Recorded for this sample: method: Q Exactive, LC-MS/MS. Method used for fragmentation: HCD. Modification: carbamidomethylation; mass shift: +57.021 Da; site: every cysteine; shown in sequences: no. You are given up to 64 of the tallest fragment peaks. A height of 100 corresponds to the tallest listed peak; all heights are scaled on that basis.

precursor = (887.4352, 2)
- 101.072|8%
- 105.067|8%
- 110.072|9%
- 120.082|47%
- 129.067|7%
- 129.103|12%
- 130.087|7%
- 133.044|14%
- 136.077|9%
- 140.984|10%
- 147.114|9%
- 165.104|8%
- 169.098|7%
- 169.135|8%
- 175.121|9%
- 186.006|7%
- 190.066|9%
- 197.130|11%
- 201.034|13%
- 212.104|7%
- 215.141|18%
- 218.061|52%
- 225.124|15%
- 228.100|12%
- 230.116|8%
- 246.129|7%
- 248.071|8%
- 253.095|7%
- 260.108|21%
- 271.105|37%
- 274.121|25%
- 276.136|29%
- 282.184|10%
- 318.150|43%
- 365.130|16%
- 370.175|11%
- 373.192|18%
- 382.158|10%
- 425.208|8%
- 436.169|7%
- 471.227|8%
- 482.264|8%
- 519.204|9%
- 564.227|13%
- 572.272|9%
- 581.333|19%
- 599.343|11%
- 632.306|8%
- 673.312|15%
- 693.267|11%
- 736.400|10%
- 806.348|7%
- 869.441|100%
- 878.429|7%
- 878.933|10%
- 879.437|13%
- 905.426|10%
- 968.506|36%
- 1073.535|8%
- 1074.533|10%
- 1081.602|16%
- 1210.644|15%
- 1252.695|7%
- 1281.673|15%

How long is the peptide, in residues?
Residue count: 16.

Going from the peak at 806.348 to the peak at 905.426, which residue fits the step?
Gap: 99.078 | Match: valine (V) | Residue mass: 99.068

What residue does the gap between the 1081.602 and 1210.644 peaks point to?
A difference of 129.042 is observed; it matches glutamate (E), residue mass 129.043.

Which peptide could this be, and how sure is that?
#1 GCFQAEIVPVTTTVHD | 99%

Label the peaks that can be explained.
imm Q 101.072; imm H 110.072; imm F 120.082; imm C(cam) 133.044; int VP-CO 169.135; a2 190.066; int VP 197.130; b2 218.061; y2-H2O 253.095; y2 271.105; int FQ 276.136; b3 365.130; y3 370.175; int CFQ 436.169; y4 471.227; b5 564.227; y5 572.272; int PVTTTV 599.343; y6 673.312; b6 693.267; b7 806.348; y8 869.441; p-H2O 2+ 878.429; p-NH3 2+ 878.933; p-NH3 2+ isotope 879.437; b8 905.426; y9 968.506; y10 1081.602; y11 1210.644; y12 1281.673

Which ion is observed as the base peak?
The peak at m/z 869.441 comes from y8, that is, the last 8 residues (PVTTTVHD), charge 1+.

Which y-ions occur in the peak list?
y2, y3, y4, y5, y6, y8, y9, y10, y11 and y12.